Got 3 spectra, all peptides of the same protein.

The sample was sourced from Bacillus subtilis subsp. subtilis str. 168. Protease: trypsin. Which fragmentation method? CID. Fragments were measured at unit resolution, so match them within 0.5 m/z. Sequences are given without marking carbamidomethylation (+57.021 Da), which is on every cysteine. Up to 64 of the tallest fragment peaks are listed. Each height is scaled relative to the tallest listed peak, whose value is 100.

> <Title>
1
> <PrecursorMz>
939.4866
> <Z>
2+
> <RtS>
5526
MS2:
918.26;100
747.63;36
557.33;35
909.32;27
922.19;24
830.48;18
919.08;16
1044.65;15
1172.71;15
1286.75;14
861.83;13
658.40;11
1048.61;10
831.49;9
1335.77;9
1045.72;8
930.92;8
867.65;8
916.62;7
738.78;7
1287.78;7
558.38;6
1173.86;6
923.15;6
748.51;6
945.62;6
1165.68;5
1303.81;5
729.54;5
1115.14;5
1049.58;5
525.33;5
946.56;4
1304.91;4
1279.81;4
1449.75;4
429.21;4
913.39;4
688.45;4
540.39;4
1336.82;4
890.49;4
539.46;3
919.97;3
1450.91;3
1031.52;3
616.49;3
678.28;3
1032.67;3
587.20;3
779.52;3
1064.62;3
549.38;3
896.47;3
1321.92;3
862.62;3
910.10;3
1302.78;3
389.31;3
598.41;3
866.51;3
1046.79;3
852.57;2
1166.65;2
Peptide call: (+43.01)-LLDGTYKVDTATPANQK - high
Peak identities: 389.31 y3+; 525.33 b5-H2O+; 539.46 y5-H2O+; 540.39 y5-NH3+; 557.33 y5+; 558.38 y5+ M+1; 658.40 y6+; 688.45 b6-H2O+; 729.54 y7+; 747.63 y14++; 830.48 y8+; 831.49 y8+ M+1; 861.83 y16++; 916.62 b8-NH3+; 945.62 y9+; 946.56 y9+ M+1; 1031.52 b9-NH3+; 1044.65 y10+; 1045.72 y10+ M+1; 1048.61 b9+; 1049.58 b9+ M+1; 1172.71 y11+; 1173.86 y11+ M+1; 1303.81 b12-H2O+; 1304.91 b12-H2O+ M+1; 1335.77 y12+; 1336.82 y12+ M+1

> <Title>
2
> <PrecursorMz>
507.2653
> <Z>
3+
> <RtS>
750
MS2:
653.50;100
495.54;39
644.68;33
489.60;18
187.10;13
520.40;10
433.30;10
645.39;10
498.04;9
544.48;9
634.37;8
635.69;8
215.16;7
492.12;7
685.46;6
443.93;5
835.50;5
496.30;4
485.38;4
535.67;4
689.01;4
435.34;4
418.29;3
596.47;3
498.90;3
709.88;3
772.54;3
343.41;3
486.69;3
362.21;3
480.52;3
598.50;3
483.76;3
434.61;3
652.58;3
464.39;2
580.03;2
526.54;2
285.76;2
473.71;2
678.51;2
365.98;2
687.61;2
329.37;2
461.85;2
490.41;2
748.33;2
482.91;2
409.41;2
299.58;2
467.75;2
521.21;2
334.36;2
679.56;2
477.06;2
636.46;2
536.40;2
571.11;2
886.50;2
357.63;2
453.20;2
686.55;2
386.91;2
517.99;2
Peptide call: TLNRLSSNNSASQK - very high
Peak identities: 187.10 a2+; 215.16 b2+; 329.37 b3+; 362.21 y3+; 418.29 y8++; 433.30 y4+; 443.93 b8++; 461.85 y9++; 485.38 b4+; 520.40 y5+; 521.21 y5+ M+1; 544.48 b10++; 580.03 b11++; 596.47 y11++; 598.50 b5+; 634.37 y6+; 653.50 y12++; 685.46 b6+; 686.55 b6+ M+1; 709.88 y13++; 772.54 b7+; 835.50 y8+; 886.50 b8+

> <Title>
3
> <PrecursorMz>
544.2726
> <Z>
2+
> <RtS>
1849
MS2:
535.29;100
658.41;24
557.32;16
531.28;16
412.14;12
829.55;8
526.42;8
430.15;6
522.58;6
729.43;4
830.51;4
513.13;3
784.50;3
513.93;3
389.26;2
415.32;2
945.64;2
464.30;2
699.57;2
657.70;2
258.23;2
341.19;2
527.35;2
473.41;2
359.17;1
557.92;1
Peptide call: (+43.01)-VDTATPANQK - high
Peak identities: 341.19 b3-H2O+; 359.17 b3+; 389.26 y3+; 412.14 b4-H2O+; 430.15 b4+; 464.30 y9-H2O++; 513.13 b5-H2O+; 531.28 b5+; 535.29 parent-H2O++; 557.32 y5+; 658.41 y6+; 699.57 b7+; 729.43 y7+; 945.64 y9+

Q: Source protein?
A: Flagellin (hag, P02968).

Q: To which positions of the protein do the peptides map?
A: TLNRLSSNNSASQK (12-25), LLDGTYKVDTATPANQK (137-153), VDTATPANQK (144-153).

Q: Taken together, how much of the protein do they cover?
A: 10% of the protein: 31 of 304 residues.